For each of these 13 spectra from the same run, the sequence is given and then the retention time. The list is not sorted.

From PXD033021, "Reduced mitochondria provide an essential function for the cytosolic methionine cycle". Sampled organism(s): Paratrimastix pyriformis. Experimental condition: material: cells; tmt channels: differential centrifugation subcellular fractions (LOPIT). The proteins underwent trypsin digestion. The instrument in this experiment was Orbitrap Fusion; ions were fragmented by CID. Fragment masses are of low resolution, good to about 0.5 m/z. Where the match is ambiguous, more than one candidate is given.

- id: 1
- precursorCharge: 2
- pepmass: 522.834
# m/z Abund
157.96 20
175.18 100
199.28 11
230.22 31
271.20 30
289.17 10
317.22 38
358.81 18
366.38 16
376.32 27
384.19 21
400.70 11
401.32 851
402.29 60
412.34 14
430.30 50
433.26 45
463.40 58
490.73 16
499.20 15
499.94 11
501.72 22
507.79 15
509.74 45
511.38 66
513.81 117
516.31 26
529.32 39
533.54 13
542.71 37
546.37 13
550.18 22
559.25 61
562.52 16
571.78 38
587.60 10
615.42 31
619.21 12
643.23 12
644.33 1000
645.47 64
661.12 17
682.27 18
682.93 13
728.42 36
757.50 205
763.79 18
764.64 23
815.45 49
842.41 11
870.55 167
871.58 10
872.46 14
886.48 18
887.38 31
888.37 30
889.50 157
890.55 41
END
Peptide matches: {"[TMT6plex]-SLVDLLR": "secure, 99%"}
Annotation: [(175.18, "y1+"), (271.20, "y2-NH3+"), (317.22, "b1+"), (384.19, "y3-NH3+"), (401.32, "y3+"), (430.30, "b2+"), (511.38, "b3-H2O+"), (513.81, "parent-H2O++"), (516.31, "y4+"), (529.32, "b3+"), (615.42, "y5+"), (644.33, "b4+"), (645.47, "b4+ isotope"), (728.42, "y6+"), (757.50, "b5+"), (870.55, "b6+"), (871.58, "b6+ isotope")]
Eluted at 116.3 min

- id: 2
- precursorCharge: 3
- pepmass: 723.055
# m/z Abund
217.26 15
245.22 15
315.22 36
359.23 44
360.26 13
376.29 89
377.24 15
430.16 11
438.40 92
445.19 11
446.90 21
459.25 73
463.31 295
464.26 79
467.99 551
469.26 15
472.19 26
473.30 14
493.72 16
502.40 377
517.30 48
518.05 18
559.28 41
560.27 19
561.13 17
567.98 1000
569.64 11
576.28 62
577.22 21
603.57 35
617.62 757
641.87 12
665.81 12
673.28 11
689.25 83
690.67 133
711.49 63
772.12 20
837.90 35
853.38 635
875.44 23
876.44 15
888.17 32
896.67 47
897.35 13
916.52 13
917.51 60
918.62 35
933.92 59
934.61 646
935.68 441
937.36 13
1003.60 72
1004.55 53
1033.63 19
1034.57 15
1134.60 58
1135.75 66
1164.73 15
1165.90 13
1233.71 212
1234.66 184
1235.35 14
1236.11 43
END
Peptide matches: {"[TMT6plex]-AEMQWQMVPFNLSK[TMT6plex]": "secure, 99%"}
Annotation: [(359.23, "y1-NH3+"), (360.26, "y1-NH3+ isotope"), (376.29, "y1+"), (377.24, "y1+ isotope"), (438.40, "b5++"), (463.31, "y2+"), (464.26, "y2+ isotope"), (467.99, "y6++"), (502.40, "b6++"), (517.30, "y7++"), (567.98, "b7++"), (576.28, "y3+"), (577.22, "y3+ isotope"), (617.62, "b8++"), (689.25, "b4+"), (690.67, "y4+"), (853.38, "b12++"), (875.44, "b5+"), (876.44, "b5+ isotope"), (896.67, "b13++"), (917.51, "y6-NH3+"), (918.62, "y6-NH3+ isotope"), (933.92, "y13++"), (934.61, "y6+"), (935.68, "y6+ isotope"), (1003.60, "b6+"), (1004.55, "b6+ isotope"), (1134.60, "b7+"), (1233.71, "b8+"), (1234.66, "b8+ isotope")]
Eluted at 142.3 min

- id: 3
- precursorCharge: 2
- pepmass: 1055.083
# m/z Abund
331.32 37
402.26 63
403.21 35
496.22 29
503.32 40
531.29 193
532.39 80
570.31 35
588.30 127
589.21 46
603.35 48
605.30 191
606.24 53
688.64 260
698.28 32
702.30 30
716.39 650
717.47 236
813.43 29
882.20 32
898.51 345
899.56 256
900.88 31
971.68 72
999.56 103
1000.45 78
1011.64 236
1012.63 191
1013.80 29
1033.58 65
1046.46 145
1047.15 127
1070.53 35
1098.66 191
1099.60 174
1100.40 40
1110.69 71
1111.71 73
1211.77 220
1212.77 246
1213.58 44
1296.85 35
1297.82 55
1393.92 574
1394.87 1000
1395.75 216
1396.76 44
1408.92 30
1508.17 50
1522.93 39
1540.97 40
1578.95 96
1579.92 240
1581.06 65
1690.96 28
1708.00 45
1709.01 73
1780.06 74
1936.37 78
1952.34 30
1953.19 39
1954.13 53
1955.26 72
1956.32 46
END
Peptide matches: {"[TMT6plex]-TAEGQPWVLPVVAEVER": "secure, 99%"}
Annotation: [(331.32, "b1+"), (402.26, "b2+"), (503.32, "a3+"), (531.29, "b3+"), (570.31, "b4-H2O+"), (588.30, "b4+"), (589.21, "b4+ isotope"), (603.35, "y5+"), (688.64, "y12-H2O++"), (698.28, "b5-H2O+"), (702.30, "y6+"), (716.39, "b5+"), (717.47, "b5+ isotope"), (813.43, "b6+"), (898.51, "y8+"), (899.56, "y8+ isotope"), (971.68, "a7+"), (999.56, "b7+"), (1000.45, "b7+ isotope"), (1011.64, "y9+"), (1012.63, "y9+ isotope"), (1046.46, "parent-H2O++"), (1098.66, "b8+"), (1110.69, "y10+"), (1211.77, "b9+"), (1296.85, "y11+"), (1393.92, "y12+"), (1578.95, "y14+"), (1690.96, "y15-NH3+"), (1708.00, "y15+")]
Eluted at 137.0 min

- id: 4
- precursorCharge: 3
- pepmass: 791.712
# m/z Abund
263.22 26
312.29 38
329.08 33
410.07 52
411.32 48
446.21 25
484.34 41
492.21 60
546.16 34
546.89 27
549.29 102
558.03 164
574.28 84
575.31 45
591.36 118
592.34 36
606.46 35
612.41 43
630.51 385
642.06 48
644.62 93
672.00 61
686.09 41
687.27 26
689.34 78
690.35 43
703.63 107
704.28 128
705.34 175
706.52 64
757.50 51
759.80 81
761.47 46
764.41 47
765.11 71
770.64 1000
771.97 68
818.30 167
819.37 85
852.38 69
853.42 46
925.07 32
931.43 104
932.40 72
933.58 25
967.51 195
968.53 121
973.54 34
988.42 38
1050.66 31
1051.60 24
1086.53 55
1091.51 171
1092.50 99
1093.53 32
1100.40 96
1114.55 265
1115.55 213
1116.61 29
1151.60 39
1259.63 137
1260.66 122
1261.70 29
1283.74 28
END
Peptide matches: {"[TMT6plex]-YVVNFDM[Oxidation]PAC[Carbamidomethyl]IEDYVHR": "secure, 99%"}
Annotation: [(312.29, "y2+"), (492.21, "b2+"), (546.16, "y8++"), (558.03, "b7++"), (574.28, "y4+"), (591.36, "b3+"), (592.34, "b3+ isotope"), (606.46, "b8++"), (630.51, "y10++"), (689.34, "y5+"), (690.35, "y5+ isotope"), (704.28, "y11++"), (705.34, "b4+"), (706.52, "b4+ isotope"), (761.47, "y12++"), (818.30, "y6+"), (819.37, "y6+ isotope"), (852.38, "b5+"), (853.42, "b5+ isotope"), (931.43, "y7+"), (967.51, "b6+"), (968.53, "b6+ isotope"), (1086.53, "a7+"), (1091.51, "y8+"), (1092.50, "y8+ isotope"), (1100.40, "b16++"), (1114.55, "b7+"), (1115.55, "b7+ isotope"), (1259.63, "y10+"), (1260.66, "y10+ isotope")]
Eluted at 116.3 min

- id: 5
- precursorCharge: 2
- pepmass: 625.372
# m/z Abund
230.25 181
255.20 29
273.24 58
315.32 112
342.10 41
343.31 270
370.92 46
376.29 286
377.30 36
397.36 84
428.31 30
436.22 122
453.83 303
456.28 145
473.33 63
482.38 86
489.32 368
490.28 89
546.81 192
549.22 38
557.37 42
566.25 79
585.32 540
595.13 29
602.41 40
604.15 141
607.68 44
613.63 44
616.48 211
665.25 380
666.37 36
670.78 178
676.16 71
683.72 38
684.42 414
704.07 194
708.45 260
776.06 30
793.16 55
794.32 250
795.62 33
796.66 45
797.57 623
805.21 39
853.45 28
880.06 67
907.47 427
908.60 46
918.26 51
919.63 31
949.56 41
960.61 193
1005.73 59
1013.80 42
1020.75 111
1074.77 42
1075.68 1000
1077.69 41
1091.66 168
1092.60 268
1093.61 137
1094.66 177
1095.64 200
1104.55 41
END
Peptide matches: {"[TMT6plex]-LLEVLYDR": "secure, 99%"}
Annotation: [(273.24, "y2-NH3+"), (315.32, "a1+"), (343.31, "b1+"), (428.31, "a2+"), (436.22, "y3-NH3+"), (456.28, "b2+"), (549.22, "y4-NH3+"), (557.37, "a3+"), (566.25, "y4+"), (585.32, "b3+"), (616.48, "parent-H2O++"), (665.25, "y5+"), (684.42, "b4+"), (794.32, "y6+"), (797.57, "b5+"), (907.47, "y7+"), (908.60, "y7+ isotope"), (960.61, "b6+"), (1075.68, "b7+")]
Eluted at 124.1 min

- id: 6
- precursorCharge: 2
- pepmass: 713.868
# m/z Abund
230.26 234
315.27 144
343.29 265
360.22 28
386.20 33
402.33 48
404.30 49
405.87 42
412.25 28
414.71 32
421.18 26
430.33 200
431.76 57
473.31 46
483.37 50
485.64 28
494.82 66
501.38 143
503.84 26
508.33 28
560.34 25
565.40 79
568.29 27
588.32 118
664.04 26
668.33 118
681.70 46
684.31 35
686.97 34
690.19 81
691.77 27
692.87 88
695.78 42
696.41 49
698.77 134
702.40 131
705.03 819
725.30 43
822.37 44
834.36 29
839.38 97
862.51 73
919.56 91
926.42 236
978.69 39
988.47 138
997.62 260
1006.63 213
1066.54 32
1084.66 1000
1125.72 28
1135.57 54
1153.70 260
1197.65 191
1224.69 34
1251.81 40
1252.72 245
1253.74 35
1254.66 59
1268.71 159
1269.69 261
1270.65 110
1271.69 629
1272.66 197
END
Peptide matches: {"[TMT6plex]-LSASNC[Carbamidomethyl]GSFVR": "secure, 99%"}
Annotation: [(315.27, "a1+"), (343.29, "b1+"), (402.33, "a2+"), (404.30, "y3-NH3+"), (412.25, "b2-H2O+"), (421.18, "y3+"), (430.33, "b2+"), (473.31, "a3+"), (483.37, "b3-H2O+"), (501.38, "b3+"), (508.33, "y4+"), (560.34, "a4+"), (565.40, "y5+"), (588.32, "b4+"), (684.31, "b5-H2O+"), (702.40, "b5+"), (705.03, "parent-H2O++"), (725.30, "y6+"), (822.37, "y7-NH3+"), (839.38, "y7+"), (862.51, "b6+"), (919.56, "b7+"), (926.42, "y8+"), (988.47, "b8-H2O+"), (997.62, "y9+"), (1006.63, "b8+"), (1066.54, "y10-H2O+"), (1084.66, "y10+"), (1135.57, "b9-H2O+"), (1153.70, "b9+"), (1224.69, "a10+"), (1252.72, "b10+"), (1253.74, "b10+ isotope")]
Eluted at 71.3 min

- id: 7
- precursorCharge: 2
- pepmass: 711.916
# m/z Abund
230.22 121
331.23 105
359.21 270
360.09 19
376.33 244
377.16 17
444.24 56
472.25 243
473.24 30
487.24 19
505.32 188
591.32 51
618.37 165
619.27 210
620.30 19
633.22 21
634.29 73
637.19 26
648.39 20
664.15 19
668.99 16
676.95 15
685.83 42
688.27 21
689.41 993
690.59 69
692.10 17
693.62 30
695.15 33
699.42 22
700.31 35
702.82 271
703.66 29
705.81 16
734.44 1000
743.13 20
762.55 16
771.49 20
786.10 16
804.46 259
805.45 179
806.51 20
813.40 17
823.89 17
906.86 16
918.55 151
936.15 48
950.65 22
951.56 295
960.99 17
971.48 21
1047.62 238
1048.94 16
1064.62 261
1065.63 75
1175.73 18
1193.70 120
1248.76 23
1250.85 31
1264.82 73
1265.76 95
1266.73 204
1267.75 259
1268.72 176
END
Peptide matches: {"[TMT6plex]-ELFDALEK[TMT6plex]": "secure, 99%"}
Annotation: [(331.23, "a1+"), (359.21, "b1+"), (360.09, "b1+ isotope"), (376.33, "y1+"), (377.16, "y1+ isotope"), (444.24, "a2+"), (472.25, "b2+"), (473.24, "b2+ isotope"), (505.32, "y2+"), (591.32, "a3+"), (618.37, "y3+"), (619.27, "b3+"), (620.30, "b3+ isotope"), (689.41, "y4+"), (690.59, "y4+ isotope"), (702.82, "parent-H2O++"), (734.44, "b4+"), (804.46, "y5+"), (805.45, "b5+"), (806.51, "b5+ isotope"), (918.55, "b6+"), (951.56, "y6+"), (1047.62, "b7+ or y7-NH3+"), (1064.62, "y7+"), (1065.63, "y7+ isotope")]
Eluted at 118.0 min

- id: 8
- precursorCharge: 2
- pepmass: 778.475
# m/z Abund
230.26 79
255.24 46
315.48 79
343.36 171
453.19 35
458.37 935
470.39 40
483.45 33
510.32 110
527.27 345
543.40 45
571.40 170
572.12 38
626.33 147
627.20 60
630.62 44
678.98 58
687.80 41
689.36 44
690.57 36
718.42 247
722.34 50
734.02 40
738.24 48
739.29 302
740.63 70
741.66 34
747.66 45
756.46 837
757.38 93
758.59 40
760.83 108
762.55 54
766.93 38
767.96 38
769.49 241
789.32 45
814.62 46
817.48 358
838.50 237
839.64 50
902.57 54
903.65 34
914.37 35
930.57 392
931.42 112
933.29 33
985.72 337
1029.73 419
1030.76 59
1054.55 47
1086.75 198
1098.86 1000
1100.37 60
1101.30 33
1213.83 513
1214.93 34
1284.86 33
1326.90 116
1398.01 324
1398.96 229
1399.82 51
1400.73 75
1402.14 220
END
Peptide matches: {"[TMT6plex]-LDLFVLVGPTPR": "secure, 99%"}
Annotation: [(255.24, "y2-NH3+"), (315.48, "a1+"), (343.36, "b1+"), (453.19, "y4-NH3+"), (458.37, "b2+"), (470.39, "y4+"), (510.32, "y5-NH3+"), (527.27, "y5+"), (543.40, "a3+"), (571.40, "b3+"), (626.33, "y6+"), (627.20, "y6+ isotope"), (718.42, "b4+"), (739.29, "y7+"), (769.49, "parent-H2O++"), (817.48, "b5+"), (838.50, "y8+"), (839.64, "y8+ isotope"), (902.57, "a6+"), (930.57, "b6+"), (931.42, "b6+ isotope"), (985.72, "y9+"), (1029.73, "b7+"), (1030.76, "b7+ isotope"), (1086.75, "b8+"), (1098.86, "y10+"), (1213.83, "y11+"), (1214.93, "y11+ isotope"), (1284.86, "b10+")]
Eluted at 153.6 min

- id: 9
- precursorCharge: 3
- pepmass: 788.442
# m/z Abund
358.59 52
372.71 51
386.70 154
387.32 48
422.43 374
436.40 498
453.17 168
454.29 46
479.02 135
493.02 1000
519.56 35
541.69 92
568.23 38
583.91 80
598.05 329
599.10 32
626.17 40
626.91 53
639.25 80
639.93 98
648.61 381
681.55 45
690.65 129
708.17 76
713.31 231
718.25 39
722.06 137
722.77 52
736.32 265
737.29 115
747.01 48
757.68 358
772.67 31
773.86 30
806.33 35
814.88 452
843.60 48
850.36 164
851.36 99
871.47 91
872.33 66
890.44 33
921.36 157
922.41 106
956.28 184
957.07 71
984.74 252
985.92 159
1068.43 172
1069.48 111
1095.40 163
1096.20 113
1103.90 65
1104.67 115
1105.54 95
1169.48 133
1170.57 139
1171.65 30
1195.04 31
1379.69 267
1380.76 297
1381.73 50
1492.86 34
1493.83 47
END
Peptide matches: {"[TMT6plex]-K[TMT6plex]QGVLPLTFANPADYDR": "secure, 99%"}
Annotation: [(386.70, "b3++"), (436.40, "b4++"), (453.17, "y3+"), (454.29, "y3+ isotope"), (493.02, "b5++"), (541.69, "b6++"), (568.23, "y4+"), (598.05, "b7++"), (639.25, "y5+"), (648.61, "b8++"), (690.65, "y12++"), (718.25, "y6-H2O+"), (722.06, "b9++"), (736.32, "y6+"), (737.29, "y6+ isotope"), (747.01, "y13++"), (757.68, "b10++"), (814.88, "b11++"), (843.60, "a4+"), (850.36, "y7+"), (851.36, "y7+ isotope"), (871.47, "b4+"), (921.36, "y8+"), (922.41, "y8+ isotope"), (956.28, "b14++"), (984.74, "b5+"), (985.92, "b5+ isotope"), (1068.43, "y9+"), (1069.48, "y9+ isotope"), (1095.40, "b16++"), (1169.48, "y10+"), (1379.69, "y12+"), (1492.86, "y13+")]
Eluted at 111.6 min

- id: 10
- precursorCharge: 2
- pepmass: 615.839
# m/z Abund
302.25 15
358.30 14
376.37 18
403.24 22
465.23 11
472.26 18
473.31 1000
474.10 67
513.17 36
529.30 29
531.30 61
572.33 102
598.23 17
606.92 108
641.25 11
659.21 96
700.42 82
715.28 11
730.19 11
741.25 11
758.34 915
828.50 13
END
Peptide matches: {"[Acetyl]-MQTQQVPK[TMT6plex]": "secure, 99%"}
Annotation: [(403.24, "b3+"), (473.31, "y2+"), (513.17, "b4-H2O+"), (529.30, "y7++"), (531.30, "b4+"), (572.33, "y3+"), (606.92, "parent-H2O++"), (659.21, "b5+"), (700.42, "y4+"), (758.34, "b6+")]
Eluted at 75.4 min

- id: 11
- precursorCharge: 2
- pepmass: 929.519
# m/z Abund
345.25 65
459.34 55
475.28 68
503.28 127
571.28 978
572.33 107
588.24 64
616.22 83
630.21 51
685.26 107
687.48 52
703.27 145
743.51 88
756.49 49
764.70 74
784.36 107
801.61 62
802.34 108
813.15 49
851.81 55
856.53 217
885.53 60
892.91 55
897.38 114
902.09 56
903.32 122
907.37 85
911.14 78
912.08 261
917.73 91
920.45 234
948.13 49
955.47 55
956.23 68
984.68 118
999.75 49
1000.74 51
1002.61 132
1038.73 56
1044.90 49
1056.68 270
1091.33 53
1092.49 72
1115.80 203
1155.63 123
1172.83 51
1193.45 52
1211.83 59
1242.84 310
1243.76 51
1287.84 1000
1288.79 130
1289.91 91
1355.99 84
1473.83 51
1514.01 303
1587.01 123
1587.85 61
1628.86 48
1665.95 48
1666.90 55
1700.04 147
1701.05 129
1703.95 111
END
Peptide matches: {"[TMT6plex]-DGTLSVTVLGDWIPR": "secure, 99%"}
Annotation: [(345.25, "b1+"), (475.28, "a3+"), (503.28, "b3+"), (571.28, "y4+"), (572.33, "y4+ isotope"), (616.22, "b4+"), (685.26, "b5-H2O+"), (703.27, "b5+"), (743.51, "y6+"), (784.36, "b6-H2O+"), (802.34, "b6+"), (856.53, "y7+"), (885.53, "b7-H2O+"), (903.32, "b7+"), (920.45, "parent-H2O++"), (955.47, "y8+"), (984.68, "b8-H2O+"), (1002.61, "b8+"), (1038.73, "y9-H2O+"), (1056.68, "y9+"), (1115.80, "b9+"), (1155.63, "y10+"), (1172.83, "b10+"), (1242.84, "y11+"), (1243.76, "y11+ isotope"), (1287.84, "b11+"), (1288.79, "b11+ isotope"), (1355.99, "y12+"), (1473.83, "b12+"), (1514.01, "y14+"), (1587.01, "b13+"), (1587.85, "b13+ isotope"), (1665.95, "b14-H2O+")]
Eluted at 151.0 min

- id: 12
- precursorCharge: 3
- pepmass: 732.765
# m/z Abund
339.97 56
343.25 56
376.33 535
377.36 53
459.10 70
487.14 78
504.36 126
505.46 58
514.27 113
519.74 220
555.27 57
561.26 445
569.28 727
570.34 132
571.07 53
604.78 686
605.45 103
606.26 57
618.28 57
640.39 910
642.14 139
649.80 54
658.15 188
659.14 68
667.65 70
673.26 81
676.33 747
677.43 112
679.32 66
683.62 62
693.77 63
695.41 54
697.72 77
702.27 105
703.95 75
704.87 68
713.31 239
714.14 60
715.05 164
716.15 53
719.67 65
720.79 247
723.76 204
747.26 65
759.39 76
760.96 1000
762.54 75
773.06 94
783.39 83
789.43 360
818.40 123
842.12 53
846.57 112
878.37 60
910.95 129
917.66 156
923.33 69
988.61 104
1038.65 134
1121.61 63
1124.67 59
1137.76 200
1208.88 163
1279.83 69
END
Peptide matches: {"[TMT6plex]-LLWAPEVVAAQLDGQK[TMT6plex]": "secure, 99%"}
Annotation: [(343.25, "b1+"), (376.33, "y1+"), (377.36, "y1+ isotope"), (504.36, "y2+"), (561.26, "y3+"), (569.28, "b8++"), (604.78, "b9++"), (640.39, "b10++"), (676.33, "y4+"), (677.43, "y4+ isotope"), (713.31, "b4+"), (714.14, "b4+ isotope"), (760.96, "b12++"), (789.43, "y5+"), (818.40, "b13++"), (910.95, "b15++"), (917.66, "y6+"), (988.61, "y7+"), (1038.65, "b7+"), (1137.76, "b8+"), (1208.88, "b9+"), (1279.83, "b10+")]
Eluted at 156.7 min

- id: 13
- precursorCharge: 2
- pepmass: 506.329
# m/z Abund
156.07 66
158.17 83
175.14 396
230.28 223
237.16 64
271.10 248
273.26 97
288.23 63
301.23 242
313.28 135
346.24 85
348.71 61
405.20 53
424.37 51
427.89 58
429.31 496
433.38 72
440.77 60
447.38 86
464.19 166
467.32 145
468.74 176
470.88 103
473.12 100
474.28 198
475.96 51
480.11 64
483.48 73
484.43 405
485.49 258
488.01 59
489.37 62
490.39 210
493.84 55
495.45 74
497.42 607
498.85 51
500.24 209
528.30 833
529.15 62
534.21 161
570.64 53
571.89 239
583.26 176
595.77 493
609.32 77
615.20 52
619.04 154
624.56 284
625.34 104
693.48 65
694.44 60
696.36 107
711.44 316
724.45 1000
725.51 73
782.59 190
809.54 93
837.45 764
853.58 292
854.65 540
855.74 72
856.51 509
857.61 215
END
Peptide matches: {"[TMT6plex]-AQVPVLR": "secure, 99%"}
Annotation: [(158.17, "y1-NH3+"), (175.14, "y1+"), (271.10, "y2-NH3+"), (273.26, "a1+"), (288.23, "y2+"), (301.23, "b1+"), (429.31, "b2+"), (467.32, "y4-NH3+"), (484.43, "y4+"), (497.42, "parent-H2O++"), (500.24, "a3+"), (528.30, "b3+"), (529.15, "b3+ isotope"), (583.26, "y5+"), (693.48, "y6-H2O+"), (711.44, "y6+"), (724.45, "b5+"), (725.51, "b5+ isotope"), (809.54, "a6+"), (837.45, "b6+")]
Eluted at 71.1 min